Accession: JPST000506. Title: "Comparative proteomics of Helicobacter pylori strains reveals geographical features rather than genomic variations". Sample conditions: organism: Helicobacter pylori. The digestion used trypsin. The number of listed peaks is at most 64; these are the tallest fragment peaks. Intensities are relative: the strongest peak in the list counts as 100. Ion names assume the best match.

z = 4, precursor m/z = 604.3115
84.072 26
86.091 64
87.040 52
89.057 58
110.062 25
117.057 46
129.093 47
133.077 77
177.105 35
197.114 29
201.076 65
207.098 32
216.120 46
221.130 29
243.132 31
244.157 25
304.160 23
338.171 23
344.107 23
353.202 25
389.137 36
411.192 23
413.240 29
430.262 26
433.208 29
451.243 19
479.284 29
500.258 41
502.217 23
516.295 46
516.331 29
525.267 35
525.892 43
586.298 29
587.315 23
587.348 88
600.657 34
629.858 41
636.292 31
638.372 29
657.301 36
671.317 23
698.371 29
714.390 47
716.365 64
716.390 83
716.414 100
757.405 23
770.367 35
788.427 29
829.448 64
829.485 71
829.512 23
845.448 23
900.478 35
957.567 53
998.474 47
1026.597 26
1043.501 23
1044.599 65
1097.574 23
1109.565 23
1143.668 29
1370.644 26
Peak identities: 304.16 -> y2; 587.35 -> y5; 716.39 -> y6; 829.49 -> y7; 957.57 -> y8; 479.28 -> y8(2+); 1044.60 -> y9; 1143.67 -> y10; 629.86 -> y11(2+); 788.43 -> y14(2+); 900.48 -> y16(2+); 600.66 -> y16(3+); 714.39 -> y19(3+); 757.41 -> y20(3+); 389.14 -> b3; 502.22 -> b4; 636.29 -> b11(2+); 1370.64 -> b12; 698.37 -> y6-18; 1026.60 -> y9-18; 411.19 -> b7-18(2+); 413.24 -> internal IEAV; 433.21 -> internal FGID
Putative peptide: [+57.0215]-SEDIIHSFGIDVSKIEAVIER [tentative] or SE[+57.0215]DIIHSFGIDVSKIEAVIER [doubtful] or SED[+57.0215]IIHSFGIDVSKIEAVIER [doubtful] or SEDIIH[+57.0215]SFGIDVSKIEAVIER [doubtful]
The site of the modification is ambiguous.